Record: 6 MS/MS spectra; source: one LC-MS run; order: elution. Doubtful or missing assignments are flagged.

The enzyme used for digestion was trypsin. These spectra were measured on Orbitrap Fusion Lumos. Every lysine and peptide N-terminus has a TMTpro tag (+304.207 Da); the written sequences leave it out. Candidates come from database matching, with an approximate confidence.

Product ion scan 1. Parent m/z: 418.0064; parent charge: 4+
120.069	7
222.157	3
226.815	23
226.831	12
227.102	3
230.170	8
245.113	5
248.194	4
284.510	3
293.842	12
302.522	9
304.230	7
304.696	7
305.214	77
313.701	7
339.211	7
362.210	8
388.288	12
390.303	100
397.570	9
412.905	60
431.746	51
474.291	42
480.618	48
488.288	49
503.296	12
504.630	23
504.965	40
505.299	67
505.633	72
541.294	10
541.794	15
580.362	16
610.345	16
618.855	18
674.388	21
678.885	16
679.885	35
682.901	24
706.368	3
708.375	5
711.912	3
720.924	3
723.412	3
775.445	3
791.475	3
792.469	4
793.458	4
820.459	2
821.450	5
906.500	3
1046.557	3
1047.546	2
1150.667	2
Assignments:
y2 580.362
y3(2+) 339.211
b2(2+) 304.696
b3 723.412
b3(2+) 362.210
b4(3+) 293.842
b4-17(2+) 431.746
b5-17(2+) 488.288
cleaved tag 305.214
Best match: FRDRLPEK
Reliability: weak, 55%
Observed mass: 1667.996 Da

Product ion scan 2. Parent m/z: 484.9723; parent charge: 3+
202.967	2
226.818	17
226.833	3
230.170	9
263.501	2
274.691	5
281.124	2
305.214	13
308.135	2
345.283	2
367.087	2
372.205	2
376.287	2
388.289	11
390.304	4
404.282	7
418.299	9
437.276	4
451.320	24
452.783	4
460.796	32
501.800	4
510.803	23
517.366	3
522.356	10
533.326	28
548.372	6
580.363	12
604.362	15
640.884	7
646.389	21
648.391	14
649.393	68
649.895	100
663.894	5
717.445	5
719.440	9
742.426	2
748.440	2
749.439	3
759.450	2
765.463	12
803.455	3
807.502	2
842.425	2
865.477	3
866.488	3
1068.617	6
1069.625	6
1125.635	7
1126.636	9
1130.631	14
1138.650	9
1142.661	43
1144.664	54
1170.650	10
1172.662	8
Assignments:
y1 451.320
y2 580.363
y5(2+) 460.796
b1 418.299
b2 533.326
b3 604.362
b4 717.445
b5(2+) 437.276
b6(2+) 501.800
y3-17 719.440
a1 390.304
cleaved tag 305.214
Best match: IDALREK
Reliability: strong, 85%
Calculated monoisotopic mass: 1451.8957 Da
Observed mass: 1451.895 Da

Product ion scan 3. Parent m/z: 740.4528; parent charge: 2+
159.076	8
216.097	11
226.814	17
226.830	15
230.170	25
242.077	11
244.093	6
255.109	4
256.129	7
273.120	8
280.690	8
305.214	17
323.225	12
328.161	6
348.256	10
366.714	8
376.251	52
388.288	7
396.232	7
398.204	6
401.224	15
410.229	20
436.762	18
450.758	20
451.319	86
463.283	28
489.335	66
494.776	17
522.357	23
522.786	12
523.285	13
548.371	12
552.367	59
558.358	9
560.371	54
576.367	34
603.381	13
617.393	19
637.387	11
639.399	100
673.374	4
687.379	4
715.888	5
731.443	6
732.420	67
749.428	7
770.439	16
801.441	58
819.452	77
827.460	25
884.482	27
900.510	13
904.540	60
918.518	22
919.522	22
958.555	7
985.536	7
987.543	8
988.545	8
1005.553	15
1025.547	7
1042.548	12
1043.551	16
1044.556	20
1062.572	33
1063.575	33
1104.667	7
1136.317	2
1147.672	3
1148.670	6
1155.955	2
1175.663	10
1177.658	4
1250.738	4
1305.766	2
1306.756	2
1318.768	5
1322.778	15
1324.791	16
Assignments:
y1 451.319
y2 522.357
y3 637.387
y6 904.540
y8 1104.667
b1 376.251
b2 463.283
b3 576.367
b7 958.555
b3-18 558.358
a1 348.256
a3 548.371
p-18(2+) 731.443
cleaved tag 305.214
Best match: ASIPGIDAK
Reliability: moderate, 70%
Observed mass: 1478.891 Da

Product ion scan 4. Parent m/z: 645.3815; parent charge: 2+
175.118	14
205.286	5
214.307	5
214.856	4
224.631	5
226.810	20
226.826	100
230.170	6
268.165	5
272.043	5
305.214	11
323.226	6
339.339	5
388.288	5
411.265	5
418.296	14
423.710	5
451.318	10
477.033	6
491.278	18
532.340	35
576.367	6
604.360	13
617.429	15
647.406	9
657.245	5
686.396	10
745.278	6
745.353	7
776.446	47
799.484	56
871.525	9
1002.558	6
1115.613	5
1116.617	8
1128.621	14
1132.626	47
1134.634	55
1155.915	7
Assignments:
y1 175.118
y6 686.396
y7 799.484
b2 491.278
b3 604.360
b6 871.525
b7 1002.558
a3 576.367
int(PLG) 268.165
cleaved tag 305.214
Best match: ADIPLGMIR
Reliability: moderate, 75%
Observed mass: 1288.748 Da

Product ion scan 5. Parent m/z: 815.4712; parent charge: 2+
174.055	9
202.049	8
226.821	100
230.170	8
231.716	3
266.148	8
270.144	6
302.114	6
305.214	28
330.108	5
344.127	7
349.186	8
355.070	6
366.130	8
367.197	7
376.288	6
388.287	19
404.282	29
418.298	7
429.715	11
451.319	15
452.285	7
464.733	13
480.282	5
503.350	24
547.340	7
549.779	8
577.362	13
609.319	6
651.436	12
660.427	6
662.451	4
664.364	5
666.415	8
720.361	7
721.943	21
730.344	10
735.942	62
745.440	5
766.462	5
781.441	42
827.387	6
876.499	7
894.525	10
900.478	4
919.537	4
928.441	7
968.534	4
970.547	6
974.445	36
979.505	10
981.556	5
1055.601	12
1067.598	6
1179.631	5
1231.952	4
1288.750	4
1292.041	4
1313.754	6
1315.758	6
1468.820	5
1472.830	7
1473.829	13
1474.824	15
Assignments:
y1 451.319
y3 651.436
y4 766.462
b1 418.298
b3 664.364
b6 979.505
b8 1179.631
cleaved tag 305.214
Best match: LMDSIDSLK
Reliability: moderate, 65%
Observed mass: 1628.928 Da

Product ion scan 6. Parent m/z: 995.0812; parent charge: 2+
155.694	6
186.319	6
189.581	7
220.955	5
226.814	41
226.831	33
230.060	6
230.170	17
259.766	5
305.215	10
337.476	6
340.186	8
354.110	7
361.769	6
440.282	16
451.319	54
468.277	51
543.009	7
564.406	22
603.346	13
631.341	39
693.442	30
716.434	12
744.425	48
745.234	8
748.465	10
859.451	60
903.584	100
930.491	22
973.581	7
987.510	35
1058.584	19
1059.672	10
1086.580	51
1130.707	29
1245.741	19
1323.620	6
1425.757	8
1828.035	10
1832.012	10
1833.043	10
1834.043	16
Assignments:
y1 451.319
y2 564.406
y3 693.442
y9 1245.741
b1 468.277
b2 631.341
b3 744.425
b10 1425.757
a1 440.282
a2 603.346
a3 716.434
cleaved tag 305.215
Best match: YYIEAGVPVEIK
Reliability: weak, 55%
Also possible: YYIEGAVPVEIK [very weak, 10%]; YYLNAGVPIEIK picked at isotope +1 [very weak, 10%]
Observed mass: 1988.148 Da